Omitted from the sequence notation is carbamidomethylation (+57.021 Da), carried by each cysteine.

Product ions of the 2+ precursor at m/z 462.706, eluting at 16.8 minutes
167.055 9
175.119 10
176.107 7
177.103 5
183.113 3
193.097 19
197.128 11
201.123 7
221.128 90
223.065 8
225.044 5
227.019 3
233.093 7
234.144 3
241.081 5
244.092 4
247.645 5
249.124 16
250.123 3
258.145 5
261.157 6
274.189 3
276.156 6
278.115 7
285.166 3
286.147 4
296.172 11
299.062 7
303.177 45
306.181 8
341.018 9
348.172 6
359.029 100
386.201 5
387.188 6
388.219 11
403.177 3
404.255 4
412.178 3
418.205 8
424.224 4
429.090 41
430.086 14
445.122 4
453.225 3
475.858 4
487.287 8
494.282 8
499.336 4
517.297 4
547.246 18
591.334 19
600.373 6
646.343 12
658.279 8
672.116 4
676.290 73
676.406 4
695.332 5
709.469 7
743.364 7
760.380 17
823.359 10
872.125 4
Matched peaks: 175.12 (y1 +R); 303.18 (y2 +Q); 418.21 (y3 +D); 547.25 (y4 +E); 676.29 (y5 +E); 823.36 (y6 +F); 249.12 (b2 +TF); 285.17 (y2-H2O); 286.15 (y2-NH3); 658.28 (y5-H2O); 403.18 (y6-H2O++); 221.13 (a2)
Leading candidate: TFEEDQR 0.99
Mods: none; Matched intensity: 38%; Source protein: RNA-free ribonuclease P (aq_880, O67035); Precursor neutral mass: 923.397 Da

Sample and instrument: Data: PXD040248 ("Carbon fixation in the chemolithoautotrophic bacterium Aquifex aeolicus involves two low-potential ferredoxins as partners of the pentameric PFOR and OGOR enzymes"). This sample is of Aquifex aeolicus origin. The digest was prepared with trypsin. Acquisition: HCD on Q Exactive.